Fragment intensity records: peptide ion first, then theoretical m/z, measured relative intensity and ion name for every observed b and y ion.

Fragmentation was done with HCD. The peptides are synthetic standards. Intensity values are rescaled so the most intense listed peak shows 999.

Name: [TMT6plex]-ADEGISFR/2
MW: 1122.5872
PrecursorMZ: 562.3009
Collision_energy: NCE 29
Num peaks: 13
175.119 470 y1
301.207 170 b1
322.187 40 y2
409.219 60 y3
416.234 869 b2
545.277 420 b3
579.325 480 y5
602.298 270 b4
708.367 999 y6
715.382 529 b5
802.414 500 b6
823.394 170 y7
949.483 210 b7

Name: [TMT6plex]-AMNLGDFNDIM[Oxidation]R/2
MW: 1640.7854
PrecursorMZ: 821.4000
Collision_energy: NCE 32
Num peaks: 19
175.119 320 y1
301.207 420 b1
322.154 20 y2
432.248 290 b2
435.238 340 y3
546.291 380 b3
659.375 300 b4
716.396 110 b5
811.377 250 y6
831.423 999 b6
926.404 20 y7
978.492 130 b7
983.425 80 y8
1092.535 110 b8
1096.509 40 y9
1207.562 889 b9
1210.552 60 y10
1320.646 150 b10
1341.593 70 y11

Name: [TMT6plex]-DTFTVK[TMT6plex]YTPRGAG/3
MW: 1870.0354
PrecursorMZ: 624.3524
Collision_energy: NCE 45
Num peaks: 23
147.076 80 y2
229.130 20 y5 2+
345.197 999 b1
360.199 50 y4
446.245 669 b2
457.252 619 y5
539.814 40 y8 2+
558.299 150 y6
575.847 679 b6 2+
589.348 30 y9 2+
593.313 509 b3
639.872 30 y10 2+
657.379 130 b7 2+
694.361 519 b4
707.903 70 b8 2+
713.406 40 y11 2+
721.363 160 y7
756.429 40 b9 2+
763.930 60 y12 2+
793.429 230 b5
1078.621 70 y8
1177.689 30 y9
1278.737 20 y10

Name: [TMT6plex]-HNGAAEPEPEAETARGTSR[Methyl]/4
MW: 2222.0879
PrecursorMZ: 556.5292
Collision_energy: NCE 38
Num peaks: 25
189.135 50 y1
241.140 70 b2 2+
269.650 460 b3 2+
305.169 390 b4 2+
340.688 170 b5 2+
367.229 70 b1
381.714 40 y7 2+
396.870 120 y11 3+
405.209 100 b6 2+
434.236 20 y4
446.236 10 y8 2+
453.735 20 b7 2+
472.236 20 y13 3+
481.272 30 b2
481.754 170 y9 2+
538.294 50 b3
546.276 90 y10 2+
594.802 999 y11 2+
609.331 150 b4
659.323 110 y12 2+
680.368 140 b5
707.850 739 y13 2+
772.371 40 y14 2+
807.890 50 y15 2+
809.410 150 b6

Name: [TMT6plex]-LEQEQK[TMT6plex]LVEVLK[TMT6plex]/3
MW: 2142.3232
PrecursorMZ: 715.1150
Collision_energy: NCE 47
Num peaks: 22
343.254 729 b1
376.276 999 y1
472.297 599 b2
489.360 440 y2
588.428 250 y3
600.355 270 b3
607.861 380 b6 2+
643.944 20 y7 2+
664.403 220 b7 2+
707.974 10 y8 2+
713.937 140 b8 2+
717.471 210 y4
729.398 260 b4
772.495 20 y9 2+
778.458 200 b9 2+
816.539 140 y5
827.993 40 b10 2+
857.457 230 b5
901.045 10 y11 2+
929.623 100 y6
1214.714 30 b6
1327.799 20 b7

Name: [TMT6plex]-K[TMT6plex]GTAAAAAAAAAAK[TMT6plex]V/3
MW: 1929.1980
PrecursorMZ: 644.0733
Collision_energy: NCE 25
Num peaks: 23
322.728 14 b2 2+
373.252 14 b3 2+
408.771 27 b4 2+
444.289 55 b5 2+
475.344 287 y2
479.808 151 b6 2+
515.326 274 b7 2+
546.381 411 y3
550.845 547 b8 2+
586.364 835 b9 2+
617.418 493 y4
621.882 999 b10 2+
643.885 534 y13 2+
657.401 972 b11 2+
688.456 438 y5
692.919 671 b12 2+
728.438 260 b13 2+
759.493 274 y6
830.530 137 y7
901.567 68 y8
972.604 27 y9
1029.646 14 b7
1043.641 14 y10

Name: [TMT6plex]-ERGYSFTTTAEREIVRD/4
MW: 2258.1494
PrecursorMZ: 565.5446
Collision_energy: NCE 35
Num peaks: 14
394.225 666 y6 2+
502.298 333 y4
535.777 333 b7 2+
586.301 333 b8 2+
586.627 333 b13 3+
595.312 666 y10 2+
624.321 333 b14 3+
631.341 666 y5
636.825 666 b9 2+
645.836 999 y11 2+
657.344 666 b15 3+
672.343 333 b10 2+
719.370 666 y12 2+
762.886 333 y13 2+

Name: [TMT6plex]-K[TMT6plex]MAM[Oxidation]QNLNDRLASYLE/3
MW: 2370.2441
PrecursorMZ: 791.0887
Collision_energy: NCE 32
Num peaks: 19
148.060 874 y1
261.145 999 y2
294.218 375 b1 2+
359.738 375 b2 2+
395.257 874 b3 2+
468.774 250 b4 2+
532.803 125 b5 2+
587.428 375 b1
589.825 375 b6 2+
646.367 375 b7 2+
703.388 250 b8 2+
760.902 250 b9 2+
851.462 749 y7
966.489 250 y8
974.529 375 b13 2+
1056.061 500 b14 2+
1080.532 375 y9
1193.616 250 y10
1307.659 250 y11